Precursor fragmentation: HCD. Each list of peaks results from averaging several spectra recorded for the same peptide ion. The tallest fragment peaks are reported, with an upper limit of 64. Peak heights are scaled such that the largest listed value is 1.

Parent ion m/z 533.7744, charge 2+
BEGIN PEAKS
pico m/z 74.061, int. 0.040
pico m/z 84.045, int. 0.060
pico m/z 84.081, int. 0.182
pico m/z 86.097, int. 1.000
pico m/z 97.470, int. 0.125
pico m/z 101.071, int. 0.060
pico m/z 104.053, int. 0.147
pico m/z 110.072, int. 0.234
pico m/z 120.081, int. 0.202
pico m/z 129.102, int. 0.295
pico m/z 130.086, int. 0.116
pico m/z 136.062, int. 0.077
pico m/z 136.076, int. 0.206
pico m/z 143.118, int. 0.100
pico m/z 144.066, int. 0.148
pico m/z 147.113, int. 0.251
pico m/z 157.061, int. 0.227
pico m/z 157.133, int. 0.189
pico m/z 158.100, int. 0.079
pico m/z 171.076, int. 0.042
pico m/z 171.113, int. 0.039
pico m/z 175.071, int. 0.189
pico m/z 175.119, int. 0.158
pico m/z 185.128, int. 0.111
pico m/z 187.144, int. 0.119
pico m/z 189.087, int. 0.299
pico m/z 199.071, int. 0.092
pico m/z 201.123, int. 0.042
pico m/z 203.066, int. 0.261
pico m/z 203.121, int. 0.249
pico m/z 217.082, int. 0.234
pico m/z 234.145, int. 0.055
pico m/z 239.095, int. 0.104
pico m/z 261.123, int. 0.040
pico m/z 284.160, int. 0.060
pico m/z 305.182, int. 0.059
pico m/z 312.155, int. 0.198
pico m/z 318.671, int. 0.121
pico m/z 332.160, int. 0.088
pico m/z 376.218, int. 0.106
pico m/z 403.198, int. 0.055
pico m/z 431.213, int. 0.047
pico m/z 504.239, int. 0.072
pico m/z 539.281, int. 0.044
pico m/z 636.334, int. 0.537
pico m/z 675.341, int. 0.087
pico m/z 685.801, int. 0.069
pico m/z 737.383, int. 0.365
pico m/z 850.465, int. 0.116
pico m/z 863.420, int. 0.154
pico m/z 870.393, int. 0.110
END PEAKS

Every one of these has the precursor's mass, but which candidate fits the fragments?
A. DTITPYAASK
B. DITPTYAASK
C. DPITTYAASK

The peptide is DTITPYAASK (A). How many b and y ions match? 11 for A, 6 for B and 5 for C.

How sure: very high, 99%
Peak identities: imm. T 74.06; imm. K-NH3 84.08; imm. L/I 86.10; y1-H2O 129.10; y1-NH3 130.09; imm. Y 136.08; y1 147.11; a2 189.09; b2-H2O 199.07; b2 217.08; y2 234.15; int(PY) 261.12; y3 305.18; b3-H2O 312.16; y6^2+ 318.67; int(PYA) 332.16; y4 376.22; int(PYAA) 403.20; b4 431.21; y5 539.28; y6 636.33; y7 737.38; y8 850.47